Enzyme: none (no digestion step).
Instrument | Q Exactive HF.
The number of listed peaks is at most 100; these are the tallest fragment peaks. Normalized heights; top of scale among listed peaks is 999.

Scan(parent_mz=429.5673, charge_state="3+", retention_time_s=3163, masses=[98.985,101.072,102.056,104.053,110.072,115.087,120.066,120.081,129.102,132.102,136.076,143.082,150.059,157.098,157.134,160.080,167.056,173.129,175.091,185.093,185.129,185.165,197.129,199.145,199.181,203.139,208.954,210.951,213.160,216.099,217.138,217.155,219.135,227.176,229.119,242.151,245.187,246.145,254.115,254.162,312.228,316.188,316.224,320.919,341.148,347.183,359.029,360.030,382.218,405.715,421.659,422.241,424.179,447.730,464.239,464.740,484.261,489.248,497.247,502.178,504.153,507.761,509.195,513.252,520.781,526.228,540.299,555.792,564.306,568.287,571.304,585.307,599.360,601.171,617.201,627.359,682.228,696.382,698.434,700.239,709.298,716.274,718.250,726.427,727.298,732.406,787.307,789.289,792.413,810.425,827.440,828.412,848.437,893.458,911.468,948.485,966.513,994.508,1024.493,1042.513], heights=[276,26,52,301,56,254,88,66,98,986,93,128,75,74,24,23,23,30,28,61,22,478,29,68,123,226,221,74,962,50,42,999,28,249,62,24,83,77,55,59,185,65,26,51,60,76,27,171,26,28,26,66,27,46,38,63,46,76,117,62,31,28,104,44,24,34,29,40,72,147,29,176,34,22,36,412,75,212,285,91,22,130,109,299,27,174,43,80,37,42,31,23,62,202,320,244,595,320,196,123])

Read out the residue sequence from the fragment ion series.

From precursor m/z 429.5673 and charge 3+, the neutral mass comes to 1285.680 Da.

The b ions, taken from the N-terminus, build up from a proton (1.007):
b2 254.162: +253.155 = tentatively P + R, order unknown
b3 382.218: +128.056 = Q
b4 497.247: +115.029 = D
b5 568.287: +71.040 = A
b6 696.382: +128.095 = K
b7 810.425: +114.043 = N
b8 911.468: +101.043 = T
b9 1042.513: +131.045 = M
From the final b ion to the whole peptide (MH+ minus water): 226.16 = a mass that would fit L/I + L/I

From these steps alone: [253.155 Da]QDAKNTM[226.16 Da].

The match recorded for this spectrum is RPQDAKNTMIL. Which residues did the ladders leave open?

253.155 Da is RP, whose residues add up to 253.154.
226.16 Da is IL, whose residues add up to 226.168.
The whole peptide comes to 1285.681 Da, against 1285.680 measured.

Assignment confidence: confident, 99%
Fragment matches: 101.072 imm. Q, 104.053 imm. M, 132.102 y1, 227.176 y2-H2O, 245.187 y2, 254.162 b2, 341.148 internal PQD, 382.218 b3, 405.715 b7^2, 447.730 b8-NH3^2, 497.247 b4, 513.252 b9-NH3^2, 568.287 b5, 696.382 b6, 792.413 b7-H2O, 810.425 b7, 893.458 b8-H2O, 911.468 b8, 1024.493 b9-H2O, 1042.513 b9